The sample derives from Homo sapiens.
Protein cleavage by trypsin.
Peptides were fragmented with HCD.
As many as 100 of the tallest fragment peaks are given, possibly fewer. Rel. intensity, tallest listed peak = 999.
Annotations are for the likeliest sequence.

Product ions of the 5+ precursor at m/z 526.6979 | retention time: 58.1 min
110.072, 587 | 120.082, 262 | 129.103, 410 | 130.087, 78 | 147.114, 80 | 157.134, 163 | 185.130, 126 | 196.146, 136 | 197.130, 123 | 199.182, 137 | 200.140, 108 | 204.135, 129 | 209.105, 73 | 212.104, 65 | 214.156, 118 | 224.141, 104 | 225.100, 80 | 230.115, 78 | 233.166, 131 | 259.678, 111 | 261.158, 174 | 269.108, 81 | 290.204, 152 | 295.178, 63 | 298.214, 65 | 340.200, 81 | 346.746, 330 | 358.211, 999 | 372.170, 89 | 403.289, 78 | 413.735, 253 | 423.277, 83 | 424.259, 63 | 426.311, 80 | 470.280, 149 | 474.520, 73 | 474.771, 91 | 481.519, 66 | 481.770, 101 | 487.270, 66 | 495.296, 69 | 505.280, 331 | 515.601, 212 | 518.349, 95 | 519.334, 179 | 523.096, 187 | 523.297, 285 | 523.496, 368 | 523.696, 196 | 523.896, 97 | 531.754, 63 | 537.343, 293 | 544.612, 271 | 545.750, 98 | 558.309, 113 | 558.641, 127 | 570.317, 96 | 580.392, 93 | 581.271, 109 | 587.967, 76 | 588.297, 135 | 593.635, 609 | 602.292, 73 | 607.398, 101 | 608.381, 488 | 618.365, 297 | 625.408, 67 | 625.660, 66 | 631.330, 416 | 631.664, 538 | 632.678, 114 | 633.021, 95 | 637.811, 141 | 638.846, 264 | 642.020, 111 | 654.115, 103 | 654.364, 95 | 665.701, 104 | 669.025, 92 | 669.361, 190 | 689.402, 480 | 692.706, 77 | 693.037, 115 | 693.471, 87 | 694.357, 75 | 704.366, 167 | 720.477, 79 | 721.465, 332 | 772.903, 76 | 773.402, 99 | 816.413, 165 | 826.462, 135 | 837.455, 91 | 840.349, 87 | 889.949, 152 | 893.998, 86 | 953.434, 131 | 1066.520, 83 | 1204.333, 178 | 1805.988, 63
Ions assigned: 147.114 [y1], 204.135 [y2], 261.158 [y3], 358.211 [y4], 505.280 [y5], 618.365 [y6], 689.402 [y7], 826.462 [y8], 413.735 [y8^2], 470.280 [y9^2], 570.317 [y11^2], 638.846 [y12^2], 704.366 [y13^2], 772.903 [y14^2], 515.601 [y14^3], 816.413 [y15^2], 544.612 [y15^3], 889.949 [y16^2], 593.635 [y16^3], 631.330 [y17^3], 669.025 [y18^3], 692.706 [y19^3], 625.408 [b6], 129.103 [y1-H2O], 130.087 [y1-NH3], 340.200 [y4-H2O], 224.141 [b2-H2O], 295.178 [b3-H2O], 423.277 [b4-H2O], 424.259 [b4-NH3], 537.343 [b5-NH3], 607.398 [b6-H2O], 608.381 [b6-NH3], 720.477 [b7-H2O], 721.465 [b7-NH3], 837.455 [b15-NH3^2], 893.998 [b16-NH3^2], 214.156 [a2], 523.096 [parent-H2O^5], 523.297 [parent-NH3^5], 157.134 [int LA-CO], 185.130 [int LA], 200.140 [int AK], 209.105 [int HA], 212.104 [int PGG], 225.100 [int SH], 269.108 [int HM], 298.214 [int LAI], 372.170 [int FSH], 426.311 [int LAKL], 110.072 [imm H], 120.082 [imm F], 523.496 [parent-NH3^5 isotope], 523.696 [parent-NH3^5 2nd isotope], 523.896 [parent-NH3^5 3rd isotope], 631.664 [y17^3 isotope], 669.361 [y18^3 isotope], 693.037 [y19^3 isotope], 773.402 [y14^2 isotope]
Candidates, best first:
* QLAKLAIIFSHMHAELHALFPGGK	99%
Calculated mass: 2628.4363 Da
Error: +6.4 ppm
Share of listed intensity explained: 73%
Backbone bonds with an ion: 18 of 23
Protein match: E3 ubiquitin-protein ligase CBL-C (CBLC, Q9ULV8)
Order not fixed by the main ion series: Q1-L5, A14-E15